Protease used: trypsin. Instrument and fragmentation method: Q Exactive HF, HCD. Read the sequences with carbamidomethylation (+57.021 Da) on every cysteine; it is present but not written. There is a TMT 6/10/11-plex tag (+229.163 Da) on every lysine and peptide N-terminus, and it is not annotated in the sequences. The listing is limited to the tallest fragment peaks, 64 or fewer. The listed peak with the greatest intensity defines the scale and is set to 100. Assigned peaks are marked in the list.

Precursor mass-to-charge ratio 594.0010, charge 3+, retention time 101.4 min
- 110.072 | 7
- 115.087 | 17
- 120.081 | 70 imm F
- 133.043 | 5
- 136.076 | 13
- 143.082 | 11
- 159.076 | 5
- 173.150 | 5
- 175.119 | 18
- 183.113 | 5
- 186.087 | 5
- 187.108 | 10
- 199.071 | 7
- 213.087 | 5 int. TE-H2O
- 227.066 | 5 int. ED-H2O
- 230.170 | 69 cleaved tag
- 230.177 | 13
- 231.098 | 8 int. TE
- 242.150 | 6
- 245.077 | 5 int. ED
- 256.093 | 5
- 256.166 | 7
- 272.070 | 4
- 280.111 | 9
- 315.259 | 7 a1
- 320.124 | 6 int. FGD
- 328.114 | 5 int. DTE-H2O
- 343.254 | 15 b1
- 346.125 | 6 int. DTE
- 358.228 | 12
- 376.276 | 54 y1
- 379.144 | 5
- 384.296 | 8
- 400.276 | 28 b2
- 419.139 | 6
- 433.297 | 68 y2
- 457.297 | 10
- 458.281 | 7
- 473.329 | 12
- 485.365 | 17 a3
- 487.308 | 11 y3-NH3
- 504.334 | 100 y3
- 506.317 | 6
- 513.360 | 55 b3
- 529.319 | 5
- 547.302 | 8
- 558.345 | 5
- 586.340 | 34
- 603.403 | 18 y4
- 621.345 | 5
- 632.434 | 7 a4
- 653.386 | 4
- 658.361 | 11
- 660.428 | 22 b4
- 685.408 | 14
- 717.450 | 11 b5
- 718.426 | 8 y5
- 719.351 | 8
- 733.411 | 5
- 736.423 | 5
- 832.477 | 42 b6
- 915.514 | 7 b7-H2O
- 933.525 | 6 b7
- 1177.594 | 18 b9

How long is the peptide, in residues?
Peptide length = 13 residues.

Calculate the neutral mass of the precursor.
1778.981 Da, the result of (m/z minus 1.00728) times 3.

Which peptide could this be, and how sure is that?
  LGIFGDTEDVAGK (0.99)